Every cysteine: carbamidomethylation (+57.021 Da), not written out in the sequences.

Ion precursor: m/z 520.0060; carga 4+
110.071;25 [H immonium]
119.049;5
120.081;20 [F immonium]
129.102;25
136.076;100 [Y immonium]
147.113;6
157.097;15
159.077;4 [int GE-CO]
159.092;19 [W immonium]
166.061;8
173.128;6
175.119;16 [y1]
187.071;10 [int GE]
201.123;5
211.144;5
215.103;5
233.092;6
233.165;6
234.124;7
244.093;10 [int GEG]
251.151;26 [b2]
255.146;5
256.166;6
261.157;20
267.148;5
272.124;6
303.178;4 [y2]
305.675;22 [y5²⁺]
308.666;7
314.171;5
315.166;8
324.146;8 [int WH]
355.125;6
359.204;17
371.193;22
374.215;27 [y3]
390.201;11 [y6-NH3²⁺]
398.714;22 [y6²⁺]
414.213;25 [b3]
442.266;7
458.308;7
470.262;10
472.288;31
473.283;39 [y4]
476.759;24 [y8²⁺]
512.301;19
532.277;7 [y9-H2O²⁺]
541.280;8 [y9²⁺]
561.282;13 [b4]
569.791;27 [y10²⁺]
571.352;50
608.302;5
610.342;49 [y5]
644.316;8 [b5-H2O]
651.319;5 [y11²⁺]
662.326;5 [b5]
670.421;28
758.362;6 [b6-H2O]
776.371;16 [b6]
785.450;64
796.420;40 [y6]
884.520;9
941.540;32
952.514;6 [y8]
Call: IHYFTNYGEGVWHVAQR [very strong, 99%]
Chemical formula: C97H133N27O25; Theoretical neutral mass: 2075.9966 Da; Precursor mass error: -0.8 ppm; Matched intensity: 56%; Cleavages seen: 14 of 16; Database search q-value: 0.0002; Neutral mass: 2075.995 Da; Residues whose order the peaks leave open: I1-H2, G10-V11
Likely co-fragmented peptide: VGVDVVLSPR (2+, m/z 520.81): b2 157.097, b3 256.166, y3 359.204, b4 371.193, b5 470.262, y4 472.288, y5 571.352, y6 670.421, y7 785.450, y8 884.520, y9 941.540

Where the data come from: The protease here was trypsin. These are HCD spectra acquired on Orbitrap Exploris 480.